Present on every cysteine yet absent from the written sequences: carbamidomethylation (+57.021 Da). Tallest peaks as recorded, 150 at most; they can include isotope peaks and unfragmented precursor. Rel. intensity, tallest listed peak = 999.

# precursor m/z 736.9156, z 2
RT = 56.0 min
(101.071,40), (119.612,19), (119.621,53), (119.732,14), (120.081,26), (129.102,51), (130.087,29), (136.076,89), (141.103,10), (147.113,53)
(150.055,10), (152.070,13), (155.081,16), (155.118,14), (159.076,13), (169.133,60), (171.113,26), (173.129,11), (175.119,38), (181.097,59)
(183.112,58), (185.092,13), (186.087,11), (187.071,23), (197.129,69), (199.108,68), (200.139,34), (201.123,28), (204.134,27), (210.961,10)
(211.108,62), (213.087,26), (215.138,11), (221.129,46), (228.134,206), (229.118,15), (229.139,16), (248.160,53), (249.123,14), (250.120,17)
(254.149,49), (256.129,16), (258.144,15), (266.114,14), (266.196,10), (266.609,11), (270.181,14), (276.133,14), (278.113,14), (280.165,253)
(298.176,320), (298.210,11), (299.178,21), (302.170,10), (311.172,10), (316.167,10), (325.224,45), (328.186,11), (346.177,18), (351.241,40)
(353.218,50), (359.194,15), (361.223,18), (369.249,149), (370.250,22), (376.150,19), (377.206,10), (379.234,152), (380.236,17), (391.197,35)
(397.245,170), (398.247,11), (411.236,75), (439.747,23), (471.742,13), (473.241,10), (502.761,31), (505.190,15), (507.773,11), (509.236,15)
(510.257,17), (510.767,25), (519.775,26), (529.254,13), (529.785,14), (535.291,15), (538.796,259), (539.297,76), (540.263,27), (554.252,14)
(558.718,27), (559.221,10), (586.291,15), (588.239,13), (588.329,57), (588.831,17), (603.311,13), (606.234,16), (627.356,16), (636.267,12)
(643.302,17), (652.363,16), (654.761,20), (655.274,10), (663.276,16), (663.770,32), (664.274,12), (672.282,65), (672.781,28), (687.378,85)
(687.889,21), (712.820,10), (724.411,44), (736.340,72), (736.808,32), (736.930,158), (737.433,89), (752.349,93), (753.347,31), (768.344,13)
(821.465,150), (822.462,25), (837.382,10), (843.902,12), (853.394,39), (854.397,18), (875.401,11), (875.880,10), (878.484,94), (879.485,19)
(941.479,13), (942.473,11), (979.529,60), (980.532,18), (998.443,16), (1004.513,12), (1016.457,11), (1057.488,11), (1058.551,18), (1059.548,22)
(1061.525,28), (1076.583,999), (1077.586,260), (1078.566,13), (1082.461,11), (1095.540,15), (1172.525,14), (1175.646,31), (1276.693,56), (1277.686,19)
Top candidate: VPTVPTGPPPGQVAR
Probability: 99%
PTMs: none | Molecular formula: C66H109N19O19 | Monoisotopic mass: 1471.8147 Da | Mass error: +1.3 ppm | Backbone bonds with an ion: 10 of 14 | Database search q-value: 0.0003
Annotated peaks: imm Q = 101.071, int. GP = 155.081, int. TG = 159.076, a2 = 169.133, int. VA = 171.113, int. TV-CO = 173.129, y1 = 175.119, int. PT-H2O = 181.097, int. TV-H2O = 183.112, int. GQ = 186.087, b2 = 197.129, int. PT = 199.108, int. QV-CO = 200.139, int. TV = 201.123, int. QV = 228.134, int. QV iso1 = 229.139, int. PTG = 256.129, a3 = 270.181, b3-H2O = 280.165, b3 = 298.176, b3 iso1 = 299.178, a4 = 369.249, a4 iso1 = 370.250, b4-H2O = 379.234, b4-H2O iso1 = 380.236, b4 = 397.245, b4 iso1 = 398.247, y8++ = 411.236, y9++ = 439.747, y11-H2O++ = 529.785, y11++ = 538.796, y11++ iso1 = 539.297, y12++ = 588.329, y12++ iso1 = 588.831, y6 = 627.356, b7 = 652.363, y14++ = 687.378, y7 = 724.411, y8 = 821.465, y8 iso1 = 822.462, y9 = 878.484, y9 iso1 = 879.485, y10 = 979.529, y10 iso1 = 980.532, y11-NH3 = 1059.548, y11 = 1076.583, y11 iso1 = 1077.586, y12 = 1175.646, y13 = 1276.693, y13 iso1 = 1277.686

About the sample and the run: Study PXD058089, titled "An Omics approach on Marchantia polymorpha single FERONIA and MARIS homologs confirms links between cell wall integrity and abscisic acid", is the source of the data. Derived from Marchantia polymorpha. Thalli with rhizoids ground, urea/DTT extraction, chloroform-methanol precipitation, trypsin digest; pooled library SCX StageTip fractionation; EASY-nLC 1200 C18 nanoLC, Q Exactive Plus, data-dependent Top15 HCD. The sample: run type: fraction series; material: thallus with rhizoids; pooled conditions: Tak-1, Tak-2, Mpfer-1, Mpmri-1; extract: strong cation exchange fractionation; fraction: SCX fraction 5. Digestion: trypsin. Fragmentation by HCD; spectra measured on Q Exactive Plus.